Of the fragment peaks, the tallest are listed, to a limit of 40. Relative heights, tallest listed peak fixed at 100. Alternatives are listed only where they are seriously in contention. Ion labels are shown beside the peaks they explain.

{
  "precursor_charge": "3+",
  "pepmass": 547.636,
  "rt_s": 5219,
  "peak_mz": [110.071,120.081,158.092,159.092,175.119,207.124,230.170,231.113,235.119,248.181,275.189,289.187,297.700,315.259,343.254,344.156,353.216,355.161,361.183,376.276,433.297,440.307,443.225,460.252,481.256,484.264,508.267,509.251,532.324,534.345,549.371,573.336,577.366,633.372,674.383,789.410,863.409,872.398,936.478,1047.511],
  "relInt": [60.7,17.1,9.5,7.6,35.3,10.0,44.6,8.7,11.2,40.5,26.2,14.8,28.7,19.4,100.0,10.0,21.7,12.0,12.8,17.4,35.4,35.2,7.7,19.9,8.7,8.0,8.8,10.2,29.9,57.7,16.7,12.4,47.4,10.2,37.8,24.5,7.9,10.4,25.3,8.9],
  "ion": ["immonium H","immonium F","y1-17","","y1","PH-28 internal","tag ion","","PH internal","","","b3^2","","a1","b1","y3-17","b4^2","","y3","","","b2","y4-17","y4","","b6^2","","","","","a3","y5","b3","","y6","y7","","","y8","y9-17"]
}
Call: (+229.16)-LPHQFDTLVGER
How sure: very high, 99%
Molecular formula: C71[13C]4H118N19[15N]O21
Calculated monoisotopic mass: 1639.8885 Da
Explained intensity: 66%
Bonds covered: 10 of 11
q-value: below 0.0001
Order taken from the database: G10-E11

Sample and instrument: Organism(s): Mus musculus. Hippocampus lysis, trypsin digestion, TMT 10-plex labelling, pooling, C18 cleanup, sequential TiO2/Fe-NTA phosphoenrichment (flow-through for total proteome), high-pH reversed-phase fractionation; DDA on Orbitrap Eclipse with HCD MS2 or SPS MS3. Sample conditions: strain: C57BL/6J background; material: hippocampus; time: postnatal day 20; extract: total proteome (phospho-enrichment flow-through), high-pH reversed-phase fraction; tmt mix: 5 control and 5 Ndr1/2 double knockout hippocampi; fraction: high-pH fraction 4. Proteolysis was carried out with trypsin. Spectra were acquired by HCD fragmentation; the instrument was Orbitrap Eclipse.